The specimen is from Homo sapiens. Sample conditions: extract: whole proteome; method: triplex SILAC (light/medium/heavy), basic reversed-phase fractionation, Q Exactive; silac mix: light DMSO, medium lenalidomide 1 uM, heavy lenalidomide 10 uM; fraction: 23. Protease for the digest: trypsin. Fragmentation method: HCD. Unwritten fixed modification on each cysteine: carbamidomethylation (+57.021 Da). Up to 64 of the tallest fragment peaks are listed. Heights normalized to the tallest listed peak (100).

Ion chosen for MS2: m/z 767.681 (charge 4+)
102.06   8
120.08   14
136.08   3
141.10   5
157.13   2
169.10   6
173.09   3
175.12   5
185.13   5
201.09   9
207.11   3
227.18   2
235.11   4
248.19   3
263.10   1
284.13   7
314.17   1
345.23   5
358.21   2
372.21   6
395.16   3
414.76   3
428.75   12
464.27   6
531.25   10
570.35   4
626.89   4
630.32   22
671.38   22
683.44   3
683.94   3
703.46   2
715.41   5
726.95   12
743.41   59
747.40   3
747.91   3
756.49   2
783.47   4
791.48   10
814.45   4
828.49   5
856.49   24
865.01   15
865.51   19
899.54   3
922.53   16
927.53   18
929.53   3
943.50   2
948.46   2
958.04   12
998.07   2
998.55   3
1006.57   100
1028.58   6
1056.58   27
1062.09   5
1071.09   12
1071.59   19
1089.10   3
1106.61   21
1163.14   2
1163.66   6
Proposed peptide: TRTGDVLLAEPADFESLLLSRPVLEGLR (prob. 99%)
Modifications: none | Formula: C136H227N37O43 | Matched intensity: 92% | Cleavages seen: 17 of 27 | Taxon: Homo sapiens | Observed mass: 3066.695 Da | Residues the ladder does not order: T1-D5, L19-R21, P22-E25, G26-L27
Peak assignments: 1006.57 is y18²⁺, 743.41 is b7, 1056.58 is b10, 856.49 is b8, 630.32 is b6, 671.38 is y18³⁺, 1106.61 is y20²⁺, 1071.59 is y19²⁺ isotope, 865.51 is y15²⁺ isotope, 927.53 is b9, 922.53 is y16²⁺, 865.01 is y15²⁺, 120.08 is F immonium, 1071.09 is y19²⁺, 726.95 is y13²⁺, 428.75 is b8²⁺, 958.04 is y17²⁺, 531.25 is b5, 791.48 is y14²⁺, 201.09 is int. AE, 102.06 is E immonium, 284.13 is int. PAD, 1028.58 is a10, 372.21 is b7²⁺, 169.10 is int. PA, 464.27 is b9²⁺, 185.13 is int. LA, 345.23 is y3, 1062.09 is y19-H2O²⁺, 828.49 is a8, 715.41 is a7, 141.10 is int. PA-CO, 175.12 is y1, 783.47 is y7, 626.89 is y11²⁺, 570.35 is y10²⁺, 235.11 is int. DF-CO, 683.94 is y12²⁺ isotope, 683.44 is y12²⁺, 899.54 is a9, 173.09 is int. AE-CO, 1163.14 is y21²⁺, 227.18 is int. LL, 998.07 is y18-NH3²⁺, 157.13 is int. LA-CO, 314.17 is int. LAE, 263.10 is int. DF